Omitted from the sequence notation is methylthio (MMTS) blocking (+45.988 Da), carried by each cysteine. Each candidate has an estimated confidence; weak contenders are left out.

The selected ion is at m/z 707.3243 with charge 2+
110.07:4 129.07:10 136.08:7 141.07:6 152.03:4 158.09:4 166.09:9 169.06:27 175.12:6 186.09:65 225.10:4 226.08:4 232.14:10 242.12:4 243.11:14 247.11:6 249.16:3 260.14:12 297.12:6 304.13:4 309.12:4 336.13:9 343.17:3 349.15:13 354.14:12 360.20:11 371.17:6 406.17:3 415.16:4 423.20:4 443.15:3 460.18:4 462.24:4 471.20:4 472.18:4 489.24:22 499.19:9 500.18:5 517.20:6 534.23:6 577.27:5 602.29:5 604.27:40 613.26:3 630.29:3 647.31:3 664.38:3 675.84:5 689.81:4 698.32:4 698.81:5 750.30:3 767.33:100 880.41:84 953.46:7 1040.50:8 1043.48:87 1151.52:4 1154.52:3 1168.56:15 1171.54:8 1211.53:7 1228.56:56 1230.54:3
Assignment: GQGQYLYDEQGR
How sure: confident
Not ruled out: -
Molecular formula: C60H88N18O22 | Monoisotopic mass: 1412.6321 Da | Share of listed intensity explained: 78% | Backbone bonds with an ion: 10 of 11 | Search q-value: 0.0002 | Source protein: 5-phosphohydroxy-L-lysine phospho-lyase (Phykpl, A0A8J8XD81) | Location: 37-48 | Organism: Rattus norvegicus | Neutral mass: 1412.634 Da
Assignments:
110.07 4 n/a
129.07 10 n/a
136.08 7 Y immonium
141.07 6 n/a
152.03 4 n/a
158.09 4 a2
166.09 9 n/a
169.06 27 b2-NH3
175.12 6 y1
186.09 65 b2
225.10 4 b3-H2O
226.08 4 b3-NH3
232.14 10 y2
242.12 4 n/a
243.11 14 b3
247.11 6 n/a
249.16 3 n/a
260.14 12 n/a
297.12 6 n/a
304.13 4 n/a
309.12 4 n/a
336.13 9 n/a
343.17 3 y3-NH3
349.15 13 internal GQY
354.14 12 b4-NH3
360.20 11 y3
371.17 6 b4
406.17 3 n/a
415.16 4 n/a
423.20 4 n/a
443.15 3 n/a
460.18 4 n/a
462.24 4 internal GQYL
471.20 4 n/a
472.18 4 n/a
489.24 22 y4
499.19 9 n/a
500.18 5 n/a
517.20 6 b5-NH3
534.23 6 b5
577.27 5 y9-H2O++
602.29 5 n/a
604.27 40 y5
613.26 3 n/a
630.29 3 b6-NH3
647.31 3 b6
664.38 3 n/a
675.84 5 n/a
689.81 4 n/a
698.32 4 parent-H2O++
698.81 5 parent-NH3++
750.30 3 y6-NH3
767.33 100 y6
880.41 84 y7
953.46 7 n/a
1040.50 8 n/a
1043.48 87 y8
1151.52 4 n/a
1154.52 3 y9-NH3
1168.56 15 n/a
1171.54 8 y9
1211.53 7 y10-NH3
1228.56 56 y10
1230.54 3 n/a

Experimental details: Origin (species): Rattus norvegicus. The sample: strain: BXH6 recombinant inbred; material: liver; genotype: Tuft1 nonsense mutant. The enzyme used for digestion was trypsin. Recorded with HCD fragmentation (instrument: Orbitrap Exploris 480).